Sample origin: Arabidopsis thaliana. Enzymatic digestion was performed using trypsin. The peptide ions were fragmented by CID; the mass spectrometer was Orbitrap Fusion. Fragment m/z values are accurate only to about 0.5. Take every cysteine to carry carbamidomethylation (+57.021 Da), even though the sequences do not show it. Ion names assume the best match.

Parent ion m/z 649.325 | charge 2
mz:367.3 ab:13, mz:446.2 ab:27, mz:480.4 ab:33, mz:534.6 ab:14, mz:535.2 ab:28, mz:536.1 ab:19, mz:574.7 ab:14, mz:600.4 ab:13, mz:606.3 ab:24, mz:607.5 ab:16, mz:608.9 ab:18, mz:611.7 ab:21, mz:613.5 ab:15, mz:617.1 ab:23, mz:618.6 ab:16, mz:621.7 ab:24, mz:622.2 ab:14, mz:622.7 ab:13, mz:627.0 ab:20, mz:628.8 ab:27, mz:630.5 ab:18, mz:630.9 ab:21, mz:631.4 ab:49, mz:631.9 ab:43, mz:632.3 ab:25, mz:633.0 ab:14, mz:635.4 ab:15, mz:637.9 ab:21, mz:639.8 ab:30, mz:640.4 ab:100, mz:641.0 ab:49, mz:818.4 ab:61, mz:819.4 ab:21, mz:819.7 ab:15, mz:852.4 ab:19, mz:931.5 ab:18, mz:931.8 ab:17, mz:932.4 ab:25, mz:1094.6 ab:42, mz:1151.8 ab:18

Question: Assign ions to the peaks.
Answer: 640.4 -> precursor-H2O^2+, 818.4 -> b8, 1094.6 -> b10, 480.4 -> y4, 446.2 -> b4, 819.4 -> b8 13C, 852.4 -> y8, 931.5 -> b9, 367.3 -> y3

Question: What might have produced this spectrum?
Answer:
  SRSDLGSDLYGK (0.99)

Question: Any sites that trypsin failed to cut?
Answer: The number of missed sites is 1: after R2.

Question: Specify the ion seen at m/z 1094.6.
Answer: mz=1094.6; ion=b10; description=the first 10 residues (SRSDLGSDLY), charge 1+

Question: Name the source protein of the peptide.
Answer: Protein FREE1 (FREE1, Q9ASS2), residues 216 to 227 (other genes whose proteins hold it: 3).